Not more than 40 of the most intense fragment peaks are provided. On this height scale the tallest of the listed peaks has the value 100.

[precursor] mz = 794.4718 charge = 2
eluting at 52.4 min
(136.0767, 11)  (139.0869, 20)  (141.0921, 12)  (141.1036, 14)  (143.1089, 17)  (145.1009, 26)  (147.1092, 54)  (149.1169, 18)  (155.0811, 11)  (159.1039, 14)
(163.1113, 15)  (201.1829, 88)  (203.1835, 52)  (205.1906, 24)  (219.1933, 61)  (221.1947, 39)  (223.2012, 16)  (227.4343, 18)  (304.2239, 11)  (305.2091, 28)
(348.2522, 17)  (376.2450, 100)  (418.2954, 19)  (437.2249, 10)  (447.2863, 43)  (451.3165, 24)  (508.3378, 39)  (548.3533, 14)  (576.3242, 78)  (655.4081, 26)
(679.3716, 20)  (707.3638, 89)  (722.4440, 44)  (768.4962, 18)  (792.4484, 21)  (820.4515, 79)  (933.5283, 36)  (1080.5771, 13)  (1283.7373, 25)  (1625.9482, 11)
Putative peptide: (itraq8)-AAEMLLFGK(itraq8)
Assignment confidence: 99%
Calculated monoisotopic mass: 1586.9316 Da; Precursor mass error: -1.6 ppm; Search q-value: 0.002; Neutral mass: 1586.929 Da; Stretches of unproven order: none
Marked peaks: {"b1": 376.2450, "b4": 707.3638, "b5": 820.4515, "b3": 576.3242, "b2": 447.2863, "y2": 508.3378, "b6": 933.5283, "cleaved tag": 305.2091, "y3": 655.4081, "y1": 451.3165, "a4": 679.3716, "y4": 768.4962, "a1": 348.2522}

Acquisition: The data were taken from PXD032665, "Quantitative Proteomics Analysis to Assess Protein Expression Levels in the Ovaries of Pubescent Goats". Sample: Capra hircus. The sample: strain: Anhui white goat; material: ovary; itraq mix: prepubertal and pubertal ovaries. Proteins were proteolysed with trypsin. For these measurements the instrument was Q Exactive HF.